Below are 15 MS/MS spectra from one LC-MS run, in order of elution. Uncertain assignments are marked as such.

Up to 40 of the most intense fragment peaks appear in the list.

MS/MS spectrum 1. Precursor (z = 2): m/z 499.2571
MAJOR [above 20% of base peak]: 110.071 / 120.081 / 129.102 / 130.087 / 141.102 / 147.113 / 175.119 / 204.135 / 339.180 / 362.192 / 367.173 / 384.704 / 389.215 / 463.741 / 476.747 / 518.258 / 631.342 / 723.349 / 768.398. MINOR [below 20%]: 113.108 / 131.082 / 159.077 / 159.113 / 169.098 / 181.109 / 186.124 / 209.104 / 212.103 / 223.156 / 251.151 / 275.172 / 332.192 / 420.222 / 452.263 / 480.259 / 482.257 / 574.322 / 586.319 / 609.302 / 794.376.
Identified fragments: -
Best candidate: no reliable match

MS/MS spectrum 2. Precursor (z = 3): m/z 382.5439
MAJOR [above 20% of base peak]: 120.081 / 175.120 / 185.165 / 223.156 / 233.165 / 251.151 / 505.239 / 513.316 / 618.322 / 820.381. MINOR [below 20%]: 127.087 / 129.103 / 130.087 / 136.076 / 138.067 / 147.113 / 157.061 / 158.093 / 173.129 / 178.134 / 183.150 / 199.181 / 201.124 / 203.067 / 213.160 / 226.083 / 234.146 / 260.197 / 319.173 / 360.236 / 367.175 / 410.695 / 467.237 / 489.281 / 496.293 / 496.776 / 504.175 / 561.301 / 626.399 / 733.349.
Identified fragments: [(820.381, "y6"), (185.165, "a2"), (618.322, "y4"), (175.120, "y1"), (733.349, "y5"), (410.695, "y6^2"), (360.236, "y2"), (213.160, "b2"), (489.281, "y3"), (367.175, "y5^2"), (467.237, "y7^2"), (158.093, "y1-17")]
Best candidate: VLISDEEK[+57.0215]R (prob. 75%)

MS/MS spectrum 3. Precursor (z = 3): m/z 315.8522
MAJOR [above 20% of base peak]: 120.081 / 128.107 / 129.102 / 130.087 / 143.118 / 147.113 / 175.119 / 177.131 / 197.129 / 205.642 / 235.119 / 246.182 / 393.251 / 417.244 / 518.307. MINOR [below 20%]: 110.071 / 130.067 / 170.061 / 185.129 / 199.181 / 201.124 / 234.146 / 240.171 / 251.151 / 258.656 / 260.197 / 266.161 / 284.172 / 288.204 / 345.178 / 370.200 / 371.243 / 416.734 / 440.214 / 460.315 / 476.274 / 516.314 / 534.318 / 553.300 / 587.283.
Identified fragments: [(147.113, "y1"), (129.102, "y1-18"), (120.081, "imm F"), (130.087, "y1-17"), (197.129, "y3^2"), (246.182, "y2"), (393.251, "y3"), (110.071, "imm H"), (266.161, "b2"), (553.300, "b4")]
Best candidate: KHRMFVK (prob. 20%) or LLQES[-18.0106]FVK (prob. 20%) or LLQE[-18.0106]SFVK (prob. 15%)

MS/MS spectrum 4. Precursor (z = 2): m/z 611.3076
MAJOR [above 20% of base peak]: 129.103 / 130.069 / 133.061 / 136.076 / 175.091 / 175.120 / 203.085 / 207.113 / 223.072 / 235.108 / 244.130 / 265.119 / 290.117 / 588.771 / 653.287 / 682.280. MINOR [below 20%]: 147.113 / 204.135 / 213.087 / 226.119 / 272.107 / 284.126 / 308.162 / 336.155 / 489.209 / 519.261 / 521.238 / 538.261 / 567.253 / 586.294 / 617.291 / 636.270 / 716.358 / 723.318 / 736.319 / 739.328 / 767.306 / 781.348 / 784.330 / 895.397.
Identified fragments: [(129.103, "y1-18"), (207.113, "a2"), (235.108, "b2"), (336.155, "b3"), (617.291, "y7"), (147.113, "y1"), (716.358, "y8"), (308.162, "a3"), (204.135, "y2")]
Best candidate: SFTAVVGPN[+0.9840]GSGK (prob. 60%)

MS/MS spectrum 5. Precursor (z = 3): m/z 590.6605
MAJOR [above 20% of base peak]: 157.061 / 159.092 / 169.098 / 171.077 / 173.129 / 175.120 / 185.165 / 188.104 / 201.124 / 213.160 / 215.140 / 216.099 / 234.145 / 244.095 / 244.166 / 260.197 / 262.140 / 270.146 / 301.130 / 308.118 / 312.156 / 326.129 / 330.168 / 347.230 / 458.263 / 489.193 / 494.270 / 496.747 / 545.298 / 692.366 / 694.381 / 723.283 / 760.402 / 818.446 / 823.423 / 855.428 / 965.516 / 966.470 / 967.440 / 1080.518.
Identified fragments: [(694.381, "b6"), (494.270, "b4"), (260.197, "y2"), (159.092, "imm W"), (760.402, "y6")]
Best candidate: KVEHLSTTLDQAWLK as its M+1 isotope (prob. 50%)

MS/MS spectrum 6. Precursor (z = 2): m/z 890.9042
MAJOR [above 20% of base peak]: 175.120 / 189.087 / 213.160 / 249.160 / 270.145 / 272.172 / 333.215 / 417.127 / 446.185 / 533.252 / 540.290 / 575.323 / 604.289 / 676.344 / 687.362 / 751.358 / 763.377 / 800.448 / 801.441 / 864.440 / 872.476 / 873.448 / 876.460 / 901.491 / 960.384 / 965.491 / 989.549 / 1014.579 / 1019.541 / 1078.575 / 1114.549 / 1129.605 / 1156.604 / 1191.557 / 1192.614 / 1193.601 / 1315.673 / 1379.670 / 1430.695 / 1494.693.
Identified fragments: [(175.120, "y1"), (575.323, "y5")]
Best candidate: ENSN[+0.9840]DEQQLFGELTR (prob. 20%) or EN[+0.9840]SNDEQQLFGELTR (prob. 15%) or MREAMSRVC[+57.0215]DAAMPR (prob. 15%)

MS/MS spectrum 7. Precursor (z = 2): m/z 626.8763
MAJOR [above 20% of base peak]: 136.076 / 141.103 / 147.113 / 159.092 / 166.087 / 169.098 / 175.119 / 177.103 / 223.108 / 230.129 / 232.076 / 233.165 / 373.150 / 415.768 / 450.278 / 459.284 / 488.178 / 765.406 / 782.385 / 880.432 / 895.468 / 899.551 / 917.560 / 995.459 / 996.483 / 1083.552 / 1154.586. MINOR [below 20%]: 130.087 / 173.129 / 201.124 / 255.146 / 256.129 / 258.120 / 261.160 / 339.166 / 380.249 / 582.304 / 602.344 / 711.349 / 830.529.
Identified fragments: [(166.087, "y1"), (223.108, "y2"), (450.278, "b9-18^2"), (917.560, "b9"), (459.284, "b9^2"), (415.768, "b8^2"), (899.551, "b9-18"), (830.529, "b8"), (380.249, "b7^2")]
Best candidate: KPILHGLASLGF (prob. 85%)

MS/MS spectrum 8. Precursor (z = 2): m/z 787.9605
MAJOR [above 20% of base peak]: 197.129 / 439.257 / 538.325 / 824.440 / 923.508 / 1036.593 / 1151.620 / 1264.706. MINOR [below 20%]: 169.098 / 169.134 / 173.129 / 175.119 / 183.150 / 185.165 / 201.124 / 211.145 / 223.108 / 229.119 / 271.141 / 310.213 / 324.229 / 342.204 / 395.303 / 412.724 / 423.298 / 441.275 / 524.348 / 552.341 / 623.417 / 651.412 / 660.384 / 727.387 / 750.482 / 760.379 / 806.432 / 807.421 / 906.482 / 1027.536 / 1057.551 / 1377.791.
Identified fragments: [(824.440, "y7"), (923.508, "y8"), (197.129, "b2"), (1151.620, "y10"), (1264.706, "y11"), (439.257, "internal-PILD"), (538.325, "b5"), (1036.593, "y9"), (183.150, "internal-PI-28"), (211.145, "internal-PI"), (169.134, "a2"), (651.412, "b6"), (310.213, "b3"), (324.229, "internal-PIL"), (552.341, "internal-PILDI"), (1377.791, "y12"), (175.119, "y1"), (173.129, "internal-SI-28"), (623.417, "a6"), (342.204, "internal-ILD"), (201.124, "internal-SI"), (807.421, "y7-17"), (423.298, "b4"), (229.119, "internal-LD"), (906.482, "y8-17"), (395.303, "a4"), (441.275, "internal-LDIV"), (806.432, "y7-18"), (727.387, "y6"), (750.482, "b7"), (412.724, "y7^2")]
Best candidate: VPILDIVPSSIHQR as its M+1 isotope (prob. 99%)

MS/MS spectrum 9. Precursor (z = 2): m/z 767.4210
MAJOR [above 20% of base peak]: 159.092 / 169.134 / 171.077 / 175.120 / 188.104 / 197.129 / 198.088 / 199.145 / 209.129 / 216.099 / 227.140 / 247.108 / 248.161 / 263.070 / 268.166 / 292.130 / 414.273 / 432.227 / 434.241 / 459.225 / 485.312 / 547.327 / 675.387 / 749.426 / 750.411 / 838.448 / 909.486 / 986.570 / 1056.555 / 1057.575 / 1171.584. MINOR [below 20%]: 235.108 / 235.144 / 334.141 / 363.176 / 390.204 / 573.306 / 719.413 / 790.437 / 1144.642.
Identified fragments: [(227.140, "b2"), (986.570, "y10"), (414.273, "y4"), (199.145, "a2"), (459.225, "b4-18"), (209.129, "b2-18"), (268.166, "internal-APV"), (485.312, "y5"), (573.306, "internal-PVAYAA"), (390.204, "b3"), (1144.642, "y12"), (719.413, "y7")]
Best candidate: [+42.0106]-LAYSAPVAYAAPVAK (prob. 85%)

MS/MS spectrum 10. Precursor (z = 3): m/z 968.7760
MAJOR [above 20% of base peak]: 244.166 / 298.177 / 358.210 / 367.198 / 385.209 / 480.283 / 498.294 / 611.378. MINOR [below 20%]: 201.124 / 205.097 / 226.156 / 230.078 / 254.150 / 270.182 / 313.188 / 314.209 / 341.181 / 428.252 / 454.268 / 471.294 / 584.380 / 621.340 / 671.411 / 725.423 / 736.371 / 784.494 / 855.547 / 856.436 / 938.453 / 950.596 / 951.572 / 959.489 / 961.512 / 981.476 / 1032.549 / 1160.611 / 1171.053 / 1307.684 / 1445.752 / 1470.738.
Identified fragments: [(961.512, "y8"), (1032.549, "y9"), (1307.684, "y11"), (981.476, "y16^2"), (1160.611, "y10"), (1470.738, "y12"), (736.371, "y6"), (205.097, "b2"), (621.340, "y5")]
Best candidate: GFNDETNYSFEQYFQAPKDEFAVR as its M+2 isotope (prob. 85%)

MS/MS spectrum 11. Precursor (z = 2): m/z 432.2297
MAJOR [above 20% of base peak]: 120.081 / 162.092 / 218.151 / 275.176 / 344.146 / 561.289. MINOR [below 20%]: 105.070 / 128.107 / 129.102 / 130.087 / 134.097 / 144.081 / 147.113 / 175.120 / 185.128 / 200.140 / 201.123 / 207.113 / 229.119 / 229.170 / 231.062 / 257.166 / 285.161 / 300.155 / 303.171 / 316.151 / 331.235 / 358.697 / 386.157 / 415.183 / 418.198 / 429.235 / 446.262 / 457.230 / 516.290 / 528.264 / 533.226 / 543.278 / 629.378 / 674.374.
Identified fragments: [(162.092, "a1"), (120.081, "imm F"), (561.289, "y5"), (275.176, "a2"), (344.146, "internal-LDD"), (218.151, "y2"), (674.374, "y6"), (147.113, "y1"), (129.102, "y1-18"), (130.087, "y1-17"), (533.226, "b4"), (331.235, "y3"), (446.262, "y4"), (415.183, "internal-DDLA"), (303.171, "b2"), (200.140, "y2-18"), (418.198, "b3"), (229.119, "internal-LD"), (285.161, "b2-18"), (231.062, "internal-DD"), (201.123, "y2-17"), (429.235, "y4-17"), (457.230, "internal-LDDL"), (300.155, "internal-DLA"), (543.278, "y5-18"), (185.128, "internal-LA")]
Best candidate: [+42.0106]-FLDDLAK (prob. 85%)

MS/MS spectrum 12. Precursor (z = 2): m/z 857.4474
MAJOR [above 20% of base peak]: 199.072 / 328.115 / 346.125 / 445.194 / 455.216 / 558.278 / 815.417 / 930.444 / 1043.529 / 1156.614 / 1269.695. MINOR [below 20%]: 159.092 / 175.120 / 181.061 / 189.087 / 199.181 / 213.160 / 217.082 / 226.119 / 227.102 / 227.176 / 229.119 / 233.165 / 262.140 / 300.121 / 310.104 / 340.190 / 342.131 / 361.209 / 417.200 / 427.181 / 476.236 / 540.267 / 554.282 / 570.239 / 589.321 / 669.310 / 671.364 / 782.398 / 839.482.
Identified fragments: [(815.417, "y7"), (346.125, "b3"), (445.194, "b4"), (328.115, "b3-18"), (1043.529, "y9"), (558.278, "b5"), (199.072, "b2-18"), (1156.614, "y10"), (930.444, "y8"), (1269.695, "y11"), (455.216, "internal-IDPE"), (217.082, "b2"), (669.310, "internal-PELDVD"), (427.181, "b4-18"), (476.236, "y4"), (589.321, "y5"), (417.200, "a4"), (540.267, "b5-18"), (189.087, "a2"), (227.102, "internal-PE"), (554.282, "internal-PELDV"), (361.209, "y3"), (671.364, "b6"), (199.181, "internal-LI-28"), (340.190, "internal-PEL"), (262.140, "y2"), (342.131, "internal-DPE"), (229.119, "internal-EV"), (227.176, "internal-LI"), (213.160, "internal-VL")]
Best candidate: [+42.0106]-SSEVLIIDPELDVDK (prob. 85%)

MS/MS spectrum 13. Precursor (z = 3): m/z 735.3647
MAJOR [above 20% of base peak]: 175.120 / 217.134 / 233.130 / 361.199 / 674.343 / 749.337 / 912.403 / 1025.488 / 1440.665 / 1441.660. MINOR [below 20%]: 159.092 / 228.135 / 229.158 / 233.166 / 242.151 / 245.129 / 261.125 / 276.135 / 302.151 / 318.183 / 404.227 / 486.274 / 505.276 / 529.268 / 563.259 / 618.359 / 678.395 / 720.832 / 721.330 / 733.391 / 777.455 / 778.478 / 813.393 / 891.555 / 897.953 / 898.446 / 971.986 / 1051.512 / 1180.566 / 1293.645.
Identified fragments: [(361.199, "y2"), (912.403, "y6"), (749.337, "y5"), (217.134, "internal-PF-28"), (233.130, "a2"), (1441.660, "y11 M+1"), (175.120, "y1"), (1440.665, "y11"), (1025.488, "y7"), (159.092, "imm W"), (302.151, "internal-PFG"), (721.330, "y11^2 M+1"), (261.125, "b2"), (242.151, "internal-GLA"), (898.446, "y15^2 M+1"), (720.832, "y11^2"), (245.129, "internal-PF"), (563.259, "y4"), (486.274, "internal-PFGLA"), (318.183, "internal-FGL"), (897.953, "y15^2")]
Best candidate: YPFGLAIN[+0.9840]GDKLYWSDWR as its M+2 isotope (prob. 90%)

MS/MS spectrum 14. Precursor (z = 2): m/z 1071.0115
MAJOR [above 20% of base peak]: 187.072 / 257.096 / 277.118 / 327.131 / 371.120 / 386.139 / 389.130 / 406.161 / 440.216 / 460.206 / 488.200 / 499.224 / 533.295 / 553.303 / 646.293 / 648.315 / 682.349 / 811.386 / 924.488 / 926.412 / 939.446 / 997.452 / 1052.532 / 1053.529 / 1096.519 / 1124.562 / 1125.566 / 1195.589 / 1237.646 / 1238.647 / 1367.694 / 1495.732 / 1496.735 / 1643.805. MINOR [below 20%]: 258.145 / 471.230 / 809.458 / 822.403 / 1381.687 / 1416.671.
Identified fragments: [(386.139, "b3"), (499.224, "b4"), (1496.735, "y12 M+1"), (1125.566, "y9 M+1"), (1124.562, "y9"), (646.293, "b5"), (1495.732, "y12"), (1238.647, "y10 M+1"), (1053.529, "y8"), (1237.646, "y10"), (406.161, "internal-FEE"), (257.096, "b2"), (924.488, "y7"), (471.230, "a4"), (809.458, "y6")]
Best candidate: C[+39.9949]LELFEELAEDKENYKK (prob. 75%)

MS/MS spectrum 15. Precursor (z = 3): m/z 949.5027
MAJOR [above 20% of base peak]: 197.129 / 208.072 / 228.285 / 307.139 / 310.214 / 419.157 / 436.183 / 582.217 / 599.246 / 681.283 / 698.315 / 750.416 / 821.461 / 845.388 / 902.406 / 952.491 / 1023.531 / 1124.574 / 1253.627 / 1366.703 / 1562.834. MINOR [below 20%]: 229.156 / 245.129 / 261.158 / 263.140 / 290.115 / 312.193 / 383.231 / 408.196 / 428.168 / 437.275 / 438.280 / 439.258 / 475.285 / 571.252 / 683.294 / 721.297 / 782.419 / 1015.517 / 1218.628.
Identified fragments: -
Best candidate: no peptide assigned

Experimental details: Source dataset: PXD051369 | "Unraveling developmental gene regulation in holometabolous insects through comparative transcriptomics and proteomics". The sample was sourced from Bombyx mori. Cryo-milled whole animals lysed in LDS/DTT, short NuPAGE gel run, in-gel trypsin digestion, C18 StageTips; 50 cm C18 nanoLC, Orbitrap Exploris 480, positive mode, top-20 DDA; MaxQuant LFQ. Conditions of this sample: material: whole animal; time: pupa, day 3 post-pupation; stage: pupa. Digest: trypsin. The instrument in this experiment was Orbitrap Exploris 480; ions were fragmented by HCD.